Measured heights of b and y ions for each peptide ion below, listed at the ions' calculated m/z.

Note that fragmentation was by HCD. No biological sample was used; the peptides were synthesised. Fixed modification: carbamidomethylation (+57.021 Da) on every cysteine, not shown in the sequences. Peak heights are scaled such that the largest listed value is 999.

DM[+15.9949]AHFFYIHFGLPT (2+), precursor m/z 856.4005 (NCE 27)
217.118 799 y2
263.070 63 b2
330.202 48 y3
334.107 22 b3
471.166 133 b4
534.292 42 y5
589.758 348 b9 2+
618.234 103 b5
663.292 173 b10 2+
671.351 81 y6
689.851 63 y11 2+
691.803 999 b11 2+
725.369 29 y12 2+
748.345 872 b12 2+
765.302 69 b6
784.435 21 y7
796.871 22 b13 2+
798.887 39 y13 2+
928.366 88 b7
947.499 28 y8
1041.450 249 b8
1094.567 83 y9
1178.509 97 b9
1241.635 99 y10
1325.577 35 b10
1378.694 21 y11
1382.599 44 b11
1495.683 176 b12

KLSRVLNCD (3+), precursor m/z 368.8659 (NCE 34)
134.045 999 y1
242.186 45 b2
243.163 125 b4 2+
292.698 284 b5 2+
294.075 165 y2
329.218 11 b3
349.240 733 b6 2+
406.261 569 b7 2+
485.319 87 b4
584.388 72 b5
697.472 112 b6
811.515 124 b7

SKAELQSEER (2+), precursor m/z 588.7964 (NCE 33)
175.119 137 y1
216.134 493 b2
287.171 131 b3
304.162 151 y2
416.214 102 b4
520.236 183 y4
545.280 232 y9 2+
648.295 217 y5
761.379 379 y6
890.421 395 y7
961.458 999 y8

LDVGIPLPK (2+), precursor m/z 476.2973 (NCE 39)
147.113 161 y1
229.118 293 b2
244.166 999 y2
357.250 31 y3
385.208 42 b4
454.302 466 y4
567.386 24 y5
624.408 147 y6
723.476 71 y7
838.503 63 y8

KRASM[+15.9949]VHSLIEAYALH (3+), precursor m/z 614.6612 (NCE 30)
156.077 999 y1
269.161 148 y2
340.198 58 y3
413.721 179 b7 2+
457.237 157 b8 2+
503.261 33 y4
513.779 137 b9 2+
570.321 143 b10 2+
574.298 61 y5
577.304 36 y10 2+
590.308 17 b5
626.838 15 y11 2+
634.843 140 b11 2+
670.361 270 b12 2+
689.376 48 b6
703.341 94 y6
751.893 160 b13 2+
787.411 277 b14 2+
816.425 97 y7
826.435 22 b7
843.953 109 b15 2+
929.509 39 y8
1016.541 69 y9

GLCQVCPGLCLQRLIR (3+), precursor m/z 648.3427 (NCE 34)
171.113 104 b2
175.119 134 y1
288.203 27 y2
331.143 102 b3
564.837 50 y9 2+
613.364 674 y10 2+
693.379 999 y11 2+
742.913 777 y12 2+
806.942 557 y13 2+
886.958 467 y14 2+
1225.720 28 y10

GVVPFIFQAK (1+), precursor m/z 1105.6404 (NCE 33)
147.113 16 y1
157.097 26 b2
218.150 86 y2
256.166 89 b3
346.208 172 y3
353.218 67 b4
493.277 562 y4
500.287 85 b5
606.361 237 y5
613.371 142 b6
753.429 40 y6
760.439 85 b7
850.482 999 y7
888.498 66 b8
949.551 129 y8
959.535 66 b9

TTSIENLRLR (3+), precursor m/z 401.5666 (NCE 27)
203.103 69 b2
222.656 1 y3 2+
279.198 2 y4 2+
288.203 9 y2
290.135 1 b3
336.219 42 y5 2+
400.741 83 y6 2+
444.304 2 y3
457.283 118 y7 2+
500.799 999 y8 2+
551.322 242 y9 2+
671.431 4 y5
800.474 7 y6

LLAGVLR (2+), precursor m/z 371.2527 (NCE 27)
175.119 52 y1
227.175 137 b2
258.169 3 y5 2+
288.203 15 y2
298.213 6 b3
314.711 6 y6 2+
355.234 1 b4
387.271 13 y3
444.293 159 y4
454.302 1 b5
515.330 999 y5
628.414 170 y6

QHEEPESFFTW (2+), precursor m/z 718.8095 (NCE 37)
205.097 999 y1
266.125 111 b2
306.145 639 y2
395.167 138 b3
524.210 201 b4
837.337 127 b7
984.406 246 b8

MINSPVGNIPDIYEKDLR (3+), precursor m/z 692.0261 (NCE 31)
175.119 54 y1
245.132 321 b2
288.203 496 y2
359.175 185 b3
403.230 48 y3
412.219 29 y6 2+
446.207 71 b4
468.761 48 y7 2+
531.325 56 y4
574.801 273 y9 2+
631.343 38 y10 2+
660.367 73 y5
716.875 194 y12 2+
766.409 76 y13 2+
813.392 18 b8
814.936 445 y14 2+
823.431 145 y6
858.452 133 y15 2+
915.473 160 y16 2+
936.515 111 y7
1051.542 55 y8
1148.595 999 y9
1261.679 72 y10
1375.722 33 y11
1432.743 121 y12
1531.812 26 y13
1543.746 15 b14

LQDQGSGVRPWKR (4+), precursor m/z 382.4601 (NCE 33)
175.119 638 y1
242.150 285 b2
293.677 48 y4 2+
300.184 24 y7 3+
303.214 92 y2
329.195 59 y8 3+
357.177 155 b3
371.727 143 y5 2+
421.261 198 y6 2+
449.772 999 y7 2+
489.293 47 y3
493.288 588 y8 2+
521.799 512 y9 2+
542.257 29 b5
585.828 60 y10 2+
586.346 364 y4
643.342 35 y11 2+
742.447 18 y5

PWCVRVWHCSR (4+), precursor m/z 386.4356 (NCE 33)
175.119 782 y1
187.085 73 y4 3+
262.151 186 y2
280.124 146 y4 2+
284.139 33 b2
373.164 48 y5 2+
420.534 57 y9 3+
422.182 593 y3
482.561 35 y10 3+
492.747 30 b7 2+
500.748 89 y7 2+
550.283 277 y8 2+
559.241 190 y4
630.298 999 y9 2+
745.320 98 y5
798.408 32 b6
844.388 40 y6